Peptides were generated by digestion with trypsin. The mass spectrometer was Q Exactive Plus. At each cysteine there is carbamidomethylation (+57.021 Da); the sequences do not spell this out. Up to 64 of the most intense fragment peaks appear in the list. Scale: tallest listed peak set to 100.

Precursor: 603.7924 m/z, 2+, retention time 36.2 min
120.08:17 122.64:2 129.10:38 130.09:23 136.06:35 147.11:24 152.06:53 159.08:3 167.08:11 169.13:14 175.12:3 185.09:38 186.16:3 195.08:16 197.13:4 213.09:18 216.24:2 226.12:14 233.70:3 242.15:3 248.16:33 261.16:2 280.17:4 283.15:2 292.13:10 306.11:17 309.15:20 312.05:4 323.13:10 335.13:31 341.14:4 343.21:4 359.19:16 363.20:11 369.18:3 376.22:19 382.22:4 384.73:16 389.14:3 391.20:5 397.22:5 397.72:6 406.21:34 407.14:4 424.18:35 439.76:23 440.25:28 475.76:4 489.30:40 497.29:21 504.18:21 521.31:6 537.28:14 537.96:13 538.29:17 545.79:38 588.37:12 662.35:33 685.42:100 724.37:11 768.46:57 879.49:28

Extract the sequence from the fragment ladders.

Precursor record: m/z 603.7924 | charge 2+ | neutral mass 1205.570 Da.

Stepping through the y ions from the C-terminus, beginning from water plus a proton (19.018):
y1 147.11: +128.09 = K
y2 248.16: +101.05 = T
y3 376.22: +128.06 = Q
y4 489.30: +113.08 = L/I
y5 588.37: +99.07 = V
y6 685.42: +97.05 = P
How far from the last y ion to MH+? 521.16 = residues not identified by this step

Starting from a proton (1.007), the b series reads from the N-terminus:
b2 213.09: +212.08 = maybe D + P; order not shown
b3 341.14: +128.05 = Q

Joining the ladders at b 341.14 and y 685.42: 181.02 = T(+79.97)

From these steps alone: [212.08]QT[+79.9663]PVLQTK. L is written for L/I.

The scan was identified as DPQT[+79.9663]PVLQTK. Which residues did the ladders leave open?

DP weighs 212.080, for the gap of 212.08.
The whole peptide comes to 1205.569 Da, against 1205.570 measured.

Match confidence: very high, 99%
Matched peaks: y1 +K = 147.11 | y2 +T = 248.16 | y3 +Q = 376.22 | y4 +L = 489.30 | y5 +V = 588.37 | y6 +P = 685.42 | b2 +DP = 213.09 | b3 +Q = 341.14 | y1-H2O = 129.10 | y1-NH3 = 130.09 | y3-NH3 = 359.19 | y7-H3PO4 = 768.46 | y7-H3PO4^2 = 384.73 | y9-H3PO4^2 = 497.29 | b2-H2O = 195.08 | b3-H2O = 323.13 | b4-H3PO4 = 424.18 | a2 = 185.09 | internal PV-CO = 169.13 | internal PV = 197.13 | internal PQ = 226.12 | internal LQ = 242.15 | internal PQT[+79.9663]P = 504.18